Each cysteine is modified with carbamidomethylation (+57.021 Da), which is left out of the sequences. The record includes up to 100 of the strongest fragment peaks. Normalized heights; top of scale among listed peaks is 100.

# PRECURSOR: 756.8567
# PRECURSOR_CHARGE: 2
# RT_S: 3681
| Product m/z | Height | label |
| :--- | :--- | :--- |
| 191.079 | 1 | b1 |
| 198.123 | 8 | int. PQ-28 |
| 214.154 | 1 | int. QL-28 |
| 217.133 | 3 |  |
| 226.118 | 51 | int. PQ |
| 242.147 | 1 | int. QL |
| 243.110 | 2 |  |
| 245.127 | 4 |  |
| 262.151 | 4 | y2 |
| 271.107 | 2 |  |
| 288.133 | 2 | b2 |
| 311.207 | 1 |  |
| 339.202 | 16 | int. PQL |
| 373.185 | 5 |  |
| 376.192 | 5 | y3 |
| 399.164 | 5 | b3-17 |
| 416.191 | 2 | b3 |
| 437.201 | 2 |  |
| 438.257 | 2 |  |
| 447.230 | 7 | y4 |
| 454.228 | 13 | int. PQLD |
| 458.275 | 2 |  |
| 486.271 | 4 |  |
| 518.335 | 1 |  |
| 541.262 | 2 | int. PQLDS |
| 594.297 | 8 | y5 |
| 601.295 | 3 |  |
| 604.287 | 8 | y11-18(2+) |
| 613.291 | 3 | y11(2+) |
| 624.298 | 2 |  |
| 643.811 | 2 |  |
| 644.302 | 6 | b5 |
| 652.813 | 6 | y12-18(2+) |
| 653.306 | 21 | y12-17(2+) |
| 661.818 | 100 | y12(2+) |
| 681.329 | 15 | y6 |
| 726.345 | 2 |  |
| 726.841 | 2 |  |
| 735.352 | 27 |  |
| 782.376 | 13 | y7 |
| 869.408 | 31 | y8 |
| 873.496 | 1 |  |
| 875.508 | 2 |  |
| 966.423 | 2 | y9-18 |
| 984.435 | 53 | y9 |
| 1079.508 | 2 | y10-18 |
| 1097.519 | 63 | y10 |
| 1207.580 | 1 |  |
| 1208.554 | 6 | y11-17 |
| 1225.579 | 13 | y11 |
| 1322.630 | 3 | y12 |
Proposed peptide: [Carbamyl]-FPQLDSTSFANSR (prob. 99%)
Mass error: -1.1 ppm
Backbone bonds with an ion: 11 of 12
Organism: Homo sapiens
Precursor neutral mass: 1511.699 Da
Stretches of unproven order: S12-R13

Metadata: Sampled organism(s): Homo sapiens. Cleavage enzyme: trypsin. Dissociation method: HCD.